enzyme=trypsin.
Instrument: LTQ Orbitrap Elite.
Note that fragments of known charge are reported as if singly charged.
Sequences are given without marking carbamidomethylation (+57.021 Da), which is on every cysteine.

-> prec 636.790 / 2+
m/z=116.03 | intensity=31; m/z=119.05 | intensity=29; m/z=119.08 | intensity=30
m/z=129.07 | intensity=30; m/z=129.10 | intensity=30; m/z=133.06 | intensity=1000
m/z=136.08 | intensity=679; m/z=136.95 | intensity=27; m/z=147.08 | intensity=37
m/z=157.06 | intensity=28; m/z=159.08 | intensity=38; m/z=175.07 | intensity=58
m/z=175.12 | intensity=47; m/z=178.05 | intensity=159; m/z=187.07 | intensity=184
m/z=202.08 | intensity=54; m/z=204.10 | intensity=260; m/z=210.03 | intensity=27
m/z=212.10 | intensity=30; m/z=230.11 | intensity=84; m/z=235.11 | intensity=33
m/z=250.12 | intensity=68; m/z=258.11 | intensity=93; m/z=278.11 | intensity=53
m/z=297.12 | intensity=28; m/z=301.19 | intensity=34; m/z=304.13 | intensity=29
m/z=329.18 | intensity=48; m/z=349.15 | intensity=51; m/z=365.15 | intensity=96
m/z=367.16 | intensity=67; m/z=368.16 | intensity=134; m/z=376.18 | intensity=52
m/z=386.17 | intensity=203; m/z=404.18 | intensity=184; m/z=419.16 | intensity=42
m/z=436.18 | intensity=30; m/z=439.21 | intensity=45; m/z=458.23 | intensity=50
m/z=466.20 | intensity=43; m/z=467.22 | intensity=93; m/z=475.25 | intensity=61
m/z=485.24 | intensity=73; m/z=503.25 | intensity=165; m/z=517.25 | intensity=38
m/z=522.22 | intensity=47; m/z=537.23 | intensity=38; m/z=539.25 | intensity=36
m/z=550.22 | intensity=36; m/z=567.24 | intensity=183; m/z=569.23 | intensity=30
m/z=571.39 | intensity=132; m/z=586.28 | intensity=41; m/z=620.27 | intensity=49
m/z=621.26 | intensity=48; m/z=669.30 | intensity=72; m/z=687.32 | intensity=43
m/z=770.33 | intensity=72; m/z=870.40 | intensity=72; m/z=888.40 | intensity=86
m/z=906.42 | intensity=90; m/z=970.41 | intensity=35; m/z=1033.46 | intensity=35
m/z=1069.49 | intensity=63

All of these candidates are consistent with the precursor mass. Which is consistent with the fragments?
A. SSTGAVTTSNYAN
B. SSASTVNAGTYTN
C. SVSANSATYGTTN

A (SSTGAVTTSNYAN).

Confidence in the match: 0.99
Assigned peaks:
y(1)-NH3: 116.03
internal GA: 129.07
y(1): 133.06
Imm-Y: 136.08
a(2): 147.08
b(2)-H2O: 157.06
internal TG: 159.08
b(2): 175.07
y(2)-NH3: 187.07
internal SN: 202.08
y(2): 204.10
internal TGA-H2O: 212.10
internal TGA: 230.11
internal YA: 235.11
internal NY-CO: 250.12
b(3)-H2O: 258.11
internal NY: 278.11
internal TGAV: 329.18
y(3)-H2O: 349.15
internal SNY: 365.15
y(3): 367.16
a(5): 376.18
b(5)-H2O: 386.17
b(5): 404.18
internal SNYA: 436.18
internal TSNY: 466.20
b(6)-H2O: 485.24
b(6): 503.25
y(5)-H2O: 550.22
b(7)-H2O: 586.28
b(8)-H2O: 687.32
y(7): 770.33
b(10)-H2O: 888.40
b(10): 906.42
b(11): 1069.49